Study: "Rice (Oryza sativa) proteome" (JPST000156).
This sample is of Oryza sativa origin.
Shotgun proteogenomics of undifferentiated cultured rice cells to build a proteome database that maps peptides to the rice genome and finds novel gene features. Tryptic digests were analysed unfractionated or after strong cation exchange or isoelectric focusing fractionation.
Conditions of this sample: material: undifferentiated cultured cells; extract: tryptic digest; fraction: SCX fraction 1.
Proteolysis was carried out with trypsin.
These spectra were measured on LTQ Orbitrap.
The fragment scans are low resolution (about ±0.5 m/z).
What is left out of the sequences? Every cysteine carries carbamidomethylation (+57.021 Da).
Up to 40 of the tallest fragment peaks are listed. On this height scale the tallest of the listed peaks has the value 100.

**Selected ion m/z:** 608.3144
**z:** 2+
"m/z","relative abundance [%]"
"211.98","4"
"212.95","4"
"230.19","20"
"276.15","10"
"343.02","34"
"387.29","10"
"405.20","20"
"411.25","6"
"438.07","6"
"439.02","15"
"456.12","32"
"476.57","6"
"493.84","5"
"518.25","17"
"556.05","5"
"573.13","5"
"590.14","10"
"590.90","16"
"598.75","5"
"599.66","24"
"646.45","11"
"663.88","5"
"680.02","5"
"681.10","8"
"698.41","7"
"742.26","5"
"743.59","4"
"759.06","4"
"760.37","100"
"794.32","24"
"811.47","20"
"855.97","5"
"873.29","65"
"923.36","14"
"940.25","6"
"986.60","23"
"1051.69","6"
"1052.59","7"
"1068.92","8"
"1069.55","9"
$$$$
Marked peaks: 276.15 y2 | 405.20 y3 | 518.25 y4 | 646.45 y5 | 760.37 y6 | 873.29 y7 | 986.60 y8 | 493.84 y8(2+) | 230.19 b2 | 343.02 b3 | 456.12 b4 | 698.41 b6 | 811.47 b7 | 1069.55 b9 | 211.98 b2-H2O | 794.32 b7-NH3 | 923.36 b8-NH3 | 1052.59 b9-NH3
Sequences that fit:
#1 DNLLNQLEEK: confident, 99%
Calculated mass: 1214.6143 Da | Error: -0.0 ppm | Share of listed intensity explained: 72% | Cleavages seen: 8 of 9 | Measured neutral mass: 1214.614 Da | Order taken from the database: D1-N2